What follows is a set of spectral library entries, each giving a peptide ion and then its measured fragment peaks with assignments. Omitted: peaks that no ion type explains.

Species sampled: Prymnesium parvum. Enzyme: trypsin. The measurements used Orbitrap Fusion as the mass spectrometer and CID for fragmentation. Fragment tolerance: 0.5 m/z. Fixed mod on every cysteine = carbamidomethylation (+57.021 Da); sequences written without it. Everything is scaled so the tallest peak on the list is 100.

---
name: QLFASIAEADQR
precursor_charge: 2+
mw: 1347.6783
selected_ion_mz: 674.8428
mz: [303.20,371.22,372.22,389.23,418.13,443.38,489.20,618.35,642.35,643.38,660.19,665.82,689.32,731.29,802.24,889.43,890.37,960.32,1046.53,1107.69]
h: [21,7,8,8,12,7,9,31,8,10,15,100,50,9,8,25,13,7,8,8]
label: ["y(2)","b(3)-H2O","b(3)-NH3","b(3)","y(3)","b(4)-NH3","y(4)","y(5)","b(6)-H2O","b(6)-NH3","b(6)","precursor-H2O++","y(6)","b(7)","y(7)","y(8)","y(8) isotope","y(9)","b(10)","y(10)"]
Confidence: 0.99